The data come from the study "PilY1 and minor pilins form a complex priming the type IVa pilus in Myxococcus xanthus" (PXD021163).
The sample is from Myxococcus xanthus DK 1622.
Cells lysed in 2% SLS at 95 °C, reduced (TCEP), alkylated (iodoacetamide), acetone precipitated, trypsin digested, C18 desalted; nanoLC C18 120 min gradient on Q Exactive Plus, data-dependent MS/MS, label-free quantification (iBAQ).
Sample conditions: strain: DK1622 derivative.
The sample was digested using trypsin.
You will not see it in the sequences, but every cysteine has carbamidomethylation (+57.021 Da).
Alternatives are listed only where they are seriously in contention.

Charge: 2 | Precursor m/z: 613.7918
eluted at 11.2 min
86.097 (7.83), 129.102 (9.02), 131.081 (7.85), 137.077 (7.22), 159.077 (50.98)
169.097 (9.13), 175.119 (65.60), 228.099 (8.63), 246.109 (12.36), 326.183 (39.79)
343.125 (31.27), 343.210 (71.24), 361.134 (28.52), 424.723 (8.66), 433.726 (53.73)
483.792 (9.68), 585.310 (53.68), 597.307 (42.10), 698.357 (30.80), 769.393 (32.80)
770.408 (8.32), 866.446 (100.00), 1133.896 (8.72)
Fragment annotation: imm. L/I (86.097); a2 (131.081); b2 (159.077); PA internal (169.097); y1 (175.119); b3-H2O (228.099); b3 (246.109); b4-H2O (343.125); b4 (361.134); y8-H2O(2+) (424.723); y8(2+) (433.726); y5 (597.307); y6 (698.357); y7 (769.393); y8 (866.446)
Top candidate: TGSDPATGLHDR [99%]
PTMs: none; Elemental formula: C49H79N17O20; Theoretical neutral mass: 1225.5687 Da; Mass error: +0.3 ppm; Intensity explained: 70%; Cleavages seen: 7 of 11; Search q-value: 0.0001; Protein's organism: Myxococcus xanthus; Neutral mass: 1225.569 Da